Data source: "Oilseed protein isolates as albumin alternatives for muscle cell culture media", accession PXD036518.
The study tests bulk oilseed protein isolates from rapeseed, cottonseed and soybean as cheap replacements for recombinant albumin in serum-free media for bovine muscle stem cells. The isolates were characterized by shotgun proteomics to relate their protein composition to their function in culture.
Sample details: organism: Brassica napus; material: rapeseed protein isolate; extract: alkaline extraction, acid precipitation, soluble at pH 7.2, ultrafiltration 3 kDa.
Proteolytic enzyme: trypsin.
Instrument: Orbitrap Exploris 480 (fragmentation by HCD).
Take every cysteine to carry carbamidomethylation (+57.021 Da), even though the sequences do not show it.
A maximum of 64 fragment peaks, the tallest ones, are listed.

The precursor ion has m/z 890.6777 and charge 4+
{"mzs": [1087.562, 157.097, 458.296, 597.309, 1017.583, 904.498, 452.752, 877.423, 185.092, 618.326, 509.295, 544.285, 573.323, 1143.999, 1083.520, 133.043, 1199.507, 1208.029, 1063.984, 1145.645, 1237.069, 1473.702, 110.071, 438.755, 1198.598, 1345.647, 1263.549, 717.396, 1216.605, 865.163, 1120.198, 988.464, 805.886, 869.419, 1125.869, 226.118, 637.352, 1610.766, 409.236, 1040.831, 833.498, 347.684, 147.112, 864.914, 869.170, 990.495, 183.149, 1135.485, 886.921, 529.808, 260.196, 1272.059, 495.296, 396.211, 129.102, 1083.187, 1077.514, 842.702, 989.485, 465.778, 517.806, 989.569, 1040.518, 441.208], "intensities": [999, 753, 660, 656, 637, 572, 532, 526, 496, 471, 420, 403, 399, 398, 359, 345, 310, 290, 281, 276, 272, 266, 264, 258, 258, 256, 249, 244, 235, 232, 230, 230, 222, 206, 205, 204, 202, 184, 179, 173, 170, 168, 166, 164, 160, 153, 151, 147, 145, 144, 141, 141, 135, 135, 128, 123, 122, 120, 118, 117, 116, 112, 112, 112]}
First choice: SPQQRPPLLQQCCNELHQEEPLCVCPTLK - very high
Modified residues: only the fixed ones; Chemical formula: C149H243N45O48S4; Theoretical neutral mass: 3558.6840 Da; Error: -0.6 ppm; Bonds covered: 22 of 28; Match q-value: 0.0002; Peptide ends: one end was not made by the enzyme
Matched peaks:
- 1087.562: y9
- 157.097: a2
- 458.296: y4
- 597.309: b5
- 1017.583: b9
- 904.498: b8
- 452.752: b8++
- 877.423: y7
- 185.092: b2
- 618.326: y5
- 509.295: b9++
- 544.285: y9++
- 573.323: b10++
- 1143.999: y18++
- 1083.520: y26+++ isotope
- 133.043: immonium C(cam)
- 1199.507: y19-NH3++
- 1208.029: y19++
- 1063.984: y17++
- 1145.645: b10
- 1237.069: b20++
- 1473.702: y12
- 110.071: immonium H
- 1198.598: y10-H2O
- 1345.647: y11
- 1263.549: y20-NH3++
- 717.396: y6
- 1216.605: y10
- 988.464: y24+++
- 805.886: y13++
- 1125.869: y27+++
- 226.118: internal-PQ
- 637.352: b11++
- 1610.766: y13
- 347.684: b6++
- 147.112: y1
- 1135.485: y18-NH3++
- 260.196: y2
- 1272.059: y20++
- 396.211: b7++
- 129.102: y1-H2O
- 1083.187: y26+++
- 441.208: b4